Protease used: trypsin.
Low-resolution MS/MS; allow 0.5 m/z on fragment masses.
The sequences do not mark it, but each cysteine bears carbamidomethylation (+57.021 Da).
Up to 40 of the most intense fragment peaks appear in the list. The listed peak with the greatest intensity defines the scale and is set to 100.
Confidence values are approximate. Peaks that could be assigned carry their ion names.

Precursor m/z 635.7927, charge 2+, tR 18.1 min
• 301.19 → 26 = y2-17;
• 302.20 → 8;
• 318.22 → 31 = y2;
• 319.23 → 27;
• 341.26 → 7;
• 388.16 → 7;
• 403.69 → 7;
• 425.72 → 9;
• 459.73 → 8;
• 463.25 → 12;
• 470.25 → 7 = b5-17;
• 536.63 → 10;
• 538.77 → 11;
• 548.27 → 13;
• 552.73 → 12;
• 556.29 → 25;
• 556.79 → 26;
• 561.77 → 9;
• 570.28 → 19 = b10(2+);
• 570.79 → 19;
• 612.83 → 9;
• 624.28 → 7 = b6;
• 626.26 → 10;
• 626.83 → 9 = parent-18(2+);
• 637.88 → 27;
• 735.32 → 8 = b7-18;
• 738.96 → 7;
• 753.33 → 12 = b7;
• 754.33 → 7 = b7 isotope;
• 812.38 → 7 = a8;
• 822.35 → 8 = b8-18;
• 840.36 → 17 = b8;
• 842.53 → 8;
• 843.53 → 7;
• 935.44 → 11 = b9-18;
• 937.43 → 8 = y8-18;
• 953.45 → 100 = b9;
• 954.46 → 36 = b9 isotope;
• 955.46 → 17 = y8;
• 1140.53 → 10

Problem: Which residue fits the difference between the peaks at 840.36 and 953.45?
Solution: The difference is 113.09, which corresponds to leucine or isoleucine (L/I), residue mass 113.08.

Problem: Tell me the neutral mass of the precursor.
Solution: 1269.571 Da, found by subtracting 1.00728 from the m/z and multiplying the difference by 2.

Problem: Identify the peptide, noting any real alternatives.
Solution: SNNGNHESLWI, probability 99%

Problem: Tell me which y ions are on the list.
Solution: y2 and y8.